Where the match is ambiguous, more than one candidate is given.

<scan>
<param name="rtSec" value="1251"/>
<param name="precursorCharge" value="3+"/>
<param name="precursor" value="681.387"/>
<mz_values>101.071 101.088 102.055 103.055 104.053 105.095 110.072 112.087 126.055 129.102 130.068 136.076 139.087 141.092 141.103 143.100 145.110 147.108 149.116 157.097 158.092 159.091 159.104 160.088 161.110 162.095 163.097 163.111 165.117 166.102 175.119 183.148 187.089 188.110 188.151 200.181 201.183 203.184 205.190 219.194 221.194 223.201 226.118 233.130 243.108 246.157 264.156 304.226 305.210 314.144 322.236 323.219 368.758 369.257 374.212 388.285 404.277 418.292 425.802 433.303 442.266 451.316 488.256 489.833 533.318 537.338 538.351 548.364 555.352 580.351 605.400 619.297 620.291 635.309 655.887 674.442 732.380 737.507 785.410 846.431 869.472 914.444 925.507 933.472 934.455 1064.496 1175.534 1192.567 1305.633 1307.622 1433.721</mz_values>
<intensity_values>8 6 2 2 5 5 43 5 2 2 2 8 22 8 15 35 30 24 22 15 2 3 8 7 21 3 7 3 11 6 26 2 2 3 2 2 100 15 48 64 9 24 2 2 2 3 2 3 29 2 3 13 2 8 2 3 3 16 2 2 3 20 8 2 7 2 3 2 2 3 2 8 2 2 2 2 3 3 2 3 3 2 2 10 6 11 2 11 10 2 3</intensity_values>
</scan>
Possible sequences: {"(itraq8)-K(itraq8)IQMSNLMNQAR": "high"}
Modified residues: an iTRAQ 8-plex tag on the N-terminus and an iTRAQ 8-plex tag on K1
Chemical formula: C72[13C]14H152N26[15N]2O24S2
Calculated monoisotopic mass: 2041.1386 Da
Explained intensity: 19%
Neutral mass: 2041.139 Da
Residues the ladder does not order: none
Fragment assignments: 101.071 is Imm-Q | 104.053 is Imm-M | 112.087 is Imm-R-NH3 | 158.092 is y1-NH3 | 175.119 is y1 | 246.157 is y2 | 305.210 is cleaved tag | 369.257 is b1++ | 374.212 is y3 | 425.802 is b2++ | 488.256 is y4 | 489.833 is b3++ | 555.352 is b4++ | 619.297 is y5 | 655.887 is b6++ | 732.380 is y6 | 737.507 is b1 | 846.431 is y7 | 925.507 is b11-H2O++ | 933.472 is y8 | 1064.496 is y9 | 1175.534 is y10-NH3 | 1192.567 is y10 | 1305.633 is y11

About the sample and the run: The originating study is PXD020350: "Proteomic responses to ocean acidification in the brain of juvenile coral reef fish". Organism(s): Acanthochromis polyacanthus. Sample details: material: whole brain; time: juvenile, 5 weeks old; extract: protein, tryptic peptides, SCX fractionated; mixed channels: control and elevated CO2 (short-term, long-term, inter-generational) for sensitive and tolerant parental phenotypes. The protein sample was treated with trypsin for digestion. Data were collected on Q Exactive HF.